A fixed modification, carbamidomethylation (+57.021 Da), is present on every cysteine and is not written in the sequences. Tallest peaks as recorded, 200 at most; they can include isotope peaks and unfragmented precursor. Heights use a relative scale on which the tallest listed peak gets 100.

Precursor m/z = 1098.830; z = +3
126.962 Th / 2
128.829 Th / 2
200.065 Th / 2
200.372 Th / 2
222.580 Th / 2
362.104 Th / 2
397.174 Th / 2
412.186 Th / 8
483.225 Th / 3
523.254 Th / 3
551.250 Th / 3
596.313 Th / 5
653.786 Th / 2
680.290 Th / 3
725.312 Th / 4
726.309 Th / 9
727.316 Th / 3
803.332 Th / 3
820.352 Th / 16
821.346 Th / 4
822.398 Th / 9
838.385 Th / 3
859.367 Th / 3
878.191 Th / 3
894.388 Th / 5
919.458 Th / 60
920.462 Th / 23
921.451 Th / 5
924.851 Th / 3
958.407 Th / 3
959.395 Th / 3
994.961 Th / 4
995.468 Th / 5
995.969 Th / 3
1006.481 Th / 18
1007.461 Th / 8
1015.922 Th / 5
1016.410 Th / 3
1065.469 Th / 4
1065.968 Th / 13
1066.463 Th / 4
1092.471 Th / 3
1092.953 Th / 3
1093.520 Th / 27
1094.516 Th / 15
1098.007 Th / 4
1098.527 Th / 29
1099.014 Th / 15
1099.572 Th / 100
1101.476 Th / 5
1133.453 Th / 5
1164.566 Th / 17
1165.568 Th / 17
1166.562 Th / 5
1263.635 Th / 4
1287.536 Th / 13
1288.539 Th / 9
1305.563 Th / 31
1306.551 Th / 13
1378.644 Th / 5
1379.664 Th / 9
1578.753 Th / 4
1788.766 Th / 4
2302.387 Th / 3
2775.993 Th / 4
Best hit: EFHHGPDPTDTAPGEQ(+0.98)AQDVASSPPESSFQK
Confidence: 0.40
Could also be: EFHHGPDPTDTAPGEQAQ(+0.98)DVASSPPESSFQK (0.30); EFHHGPDPTDTAPGEQAQDVASSPPESSFQK via the M+1 peak (0.15)
From protein: Endoplasmic reticulum resident protein 44 (ERP44, Q9BS26)
Position in protein: 359-389
Taxon: Homo sapiens
Peaks accounted for (first sequence):
ion	m/z
b4	551.250
y5	596.313
b7	820.352
y7	822.398
b16++	859.367
y8	919.458
y8 iso1	920.462
y19++	995.468
y19++ iso1	995.969
y9	1006.481
b19++	1016.410
b20++	1065.968
b20++ iso1	1066.463
b21-H2O++	1092.471
b21-NH3++	1092.953
y10	1093.520
y10 iso1	1094.516
b21++	1101.476
b10	1133.453
y11	1164.566
y11 iso1	1165.568
y11 iso2	1166.562
y12	1263.635
b12-H2O	1287.536
b12-H2O iso1	1288.539
b12	1305.563
y13	1378.644
b17	1788.766

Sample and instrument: Species sampled: Homo sapiens. Recorded for this sample: material: cell line. The protein sample was treated with trypsin for digestion. Spectra were acquired by HCD fragmentation.